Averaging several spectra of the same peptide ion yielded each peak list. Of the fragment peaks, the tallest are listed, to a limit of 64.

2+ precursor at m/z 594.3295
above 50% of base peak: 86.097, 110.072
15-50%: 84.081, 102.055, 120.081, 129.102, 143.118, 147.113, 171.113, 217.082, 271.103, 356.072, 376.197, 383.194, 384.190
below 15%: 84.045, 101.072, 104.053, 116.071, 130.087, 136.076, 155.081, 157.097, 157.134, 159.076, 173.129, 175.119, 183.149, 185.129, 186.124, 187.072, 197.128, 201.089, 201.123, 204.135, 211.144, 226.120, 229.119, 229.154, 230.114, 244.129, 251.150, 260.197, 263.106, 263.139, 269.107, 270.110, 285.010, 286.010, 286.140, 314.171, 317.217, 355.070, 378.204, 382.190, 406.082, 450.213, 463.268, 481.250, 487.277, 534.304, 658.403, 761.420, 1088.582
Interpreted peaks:
- immonium L/I, 86.10
- a2, 129.10
- y1, 147.11
- immonium K-NH3, 84.08
- immonium E, 102.06
- immonium E-H2O, 84.05
- b2, 157.10
- y1-NH3, 130.09
- y2, 260.20
- b3, 286.14
- y3, 317.22
- y10, 1088.58
Suggested sequence: VGEEV[Oxidation]EIVGIK [secure]
Mods: oxidation on V5
Elemental formula: C52H90N12O19
Order taken from the database: E4-V8

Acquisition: The material is from Escherichia coli. Fragmentation was carried out by HCD.